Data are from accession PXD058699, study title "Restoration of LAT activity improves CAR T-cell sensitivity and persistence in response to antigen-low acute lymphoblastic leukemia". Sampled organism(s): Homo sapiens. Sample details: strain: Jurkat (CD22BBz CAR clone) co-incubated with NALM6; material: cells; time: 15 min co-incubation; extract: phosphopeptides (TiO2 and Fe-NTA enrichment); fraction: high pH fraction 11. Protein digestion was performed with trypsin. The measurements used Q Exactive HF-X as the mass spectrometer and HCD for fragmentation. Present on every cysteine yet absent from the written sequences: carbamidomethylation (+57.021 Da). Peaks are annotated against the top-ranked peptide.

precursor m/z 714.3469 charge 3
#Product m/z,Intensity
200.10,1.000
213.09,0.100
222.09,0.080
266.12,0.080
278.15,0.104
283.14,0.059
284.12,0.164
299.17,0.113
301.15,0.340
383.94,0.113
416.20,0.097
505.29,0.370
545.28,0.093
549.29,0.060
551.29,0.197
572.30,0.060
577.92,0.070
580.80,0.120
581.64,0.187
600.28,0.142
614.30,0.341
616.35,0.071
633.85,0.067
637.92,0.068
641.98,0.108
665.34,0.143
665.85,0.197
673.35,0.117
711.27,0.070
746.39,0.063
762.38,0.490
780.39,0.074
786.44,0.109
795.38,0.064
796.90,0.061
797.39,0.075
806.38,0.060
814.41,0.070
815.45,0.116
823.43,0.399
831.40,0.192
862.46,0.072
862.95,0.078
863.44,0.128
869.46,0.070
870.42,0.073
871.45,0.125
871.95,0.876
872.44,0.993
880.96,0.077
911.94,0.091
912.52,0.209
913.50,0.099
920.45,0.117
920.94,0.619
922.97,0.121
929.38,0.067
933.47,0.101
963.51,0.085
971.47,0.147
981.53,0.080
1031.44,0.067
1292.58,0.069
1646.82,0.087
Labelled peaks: 505.29 (y4) | 762.38 (y6 +PC) | 929.38 (y7 +S(ph)) | 1292.58 (y11) | 795.38 (y14 2+ +PSL) | 920.94 (y17 2+ +PPG) | 614.30 (y17 3+) | 971.47 (y18 2+ +T) | 200.10 (b2 +AQ) | 301.15 (b3 +T) | 831.40 (y7-H3PO4) | 416.20 (y7-H3PO4 2+) | 963.51 (y8-H3PO4) | 746.39 (y14-H3PO4 2+) | 823.43 (y16-H3PO4 2+) | 871.95 (y17-H3PO4 2+) | 911.94 (y17-H2O 2+) | 283.14 (b3-H2O) | 284.12 (b3-NH3)
Plausible peptides:
1. AQTPPGPSLSGSK(+4)S(ph)PCPQEK(+4) 0.85
2. something else 0.15
Calculated mass: 2140.0111 Da
Mass error: +3.6 ppm
Protein: Serine/arginine repetitive matrix protein 2 (SRRM2, Q9UQ35)
Location: 1001-1020
Species: Homo sapiens
Measured neutral mass: 2140.019 Da
Stretches of unproven order: A1-Q2, P4-G6, P7-L9, S10-K13, P15-C16, P17-K20